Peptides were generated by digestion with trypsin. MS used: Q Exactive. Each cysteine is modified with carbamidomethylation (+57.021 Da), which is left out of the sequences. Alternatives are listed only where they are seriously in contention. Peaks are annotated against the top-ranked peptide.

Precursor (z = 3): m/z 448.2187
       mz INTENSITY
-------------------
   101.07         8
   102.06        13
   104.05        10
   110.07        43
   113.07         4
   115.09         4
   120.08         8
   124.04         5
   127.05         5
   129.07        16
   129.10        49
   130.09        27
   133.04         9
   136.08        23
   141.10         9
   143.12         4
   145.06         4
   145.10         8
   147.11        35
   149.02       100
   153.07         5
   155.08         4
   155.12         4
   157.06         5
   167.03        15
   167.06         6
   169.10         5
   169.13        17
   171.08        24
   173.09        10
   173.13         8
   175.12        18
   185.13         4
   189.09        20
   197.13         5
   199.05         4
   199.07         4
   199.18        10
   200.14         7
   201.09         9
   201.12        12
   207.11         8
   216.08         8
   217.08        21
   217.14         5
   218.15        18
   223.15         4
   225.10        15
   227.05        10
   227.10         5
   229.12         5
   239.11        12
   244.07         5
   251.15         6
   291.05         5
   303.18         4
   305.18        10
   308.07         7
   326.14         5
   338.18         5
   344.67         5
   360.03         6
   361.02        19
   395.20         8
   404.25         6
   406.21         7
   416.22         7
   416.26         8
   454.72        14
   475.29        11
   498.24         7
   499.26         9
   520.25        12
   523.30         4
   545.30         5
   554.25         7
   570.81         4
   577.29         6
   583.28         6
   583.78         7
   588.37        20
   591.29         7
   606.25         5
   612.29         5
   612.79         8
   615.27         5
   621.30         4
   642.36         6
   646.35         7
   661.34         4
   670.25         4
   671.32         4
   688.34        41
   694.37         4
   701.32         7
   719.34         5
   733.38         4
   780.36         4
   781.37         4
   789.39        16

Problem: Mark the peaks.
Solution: 104.05 [Imm-M], 110.07 [Imm-H], 129.10 [y1-18], 130.09 [y1-17], 147.11 [y1], 189.09 [a2], 199.07 [b2-18], 200.14 [y2-18], 201.12 [y2-17], 217.08 [b2], 218.15 [y2], 326.14 [int SHT], 338.18 [int LSH], 344.67 [y7^2+], 395.20 [y8^2+], 406.21 [y4], 454.72 [y9-18^2+], 498.24 [y10-18^2+], 520.25 [y5], 554.25 [b5], 591.29 [y6], 612.29 [y12-18^2+], 621.30 [y12^2+], 671.32 [y7-17], 688.34 [y7], 789.39 [y8]

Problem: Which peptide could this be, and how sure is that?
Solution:
  TDLSHTPANGMAK (confidence 0.99)

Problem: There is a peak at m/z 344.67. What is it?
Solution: At m/z 344.67: y7^2+, corresponding to the last 7 residues (PANGMAK), charge 2+.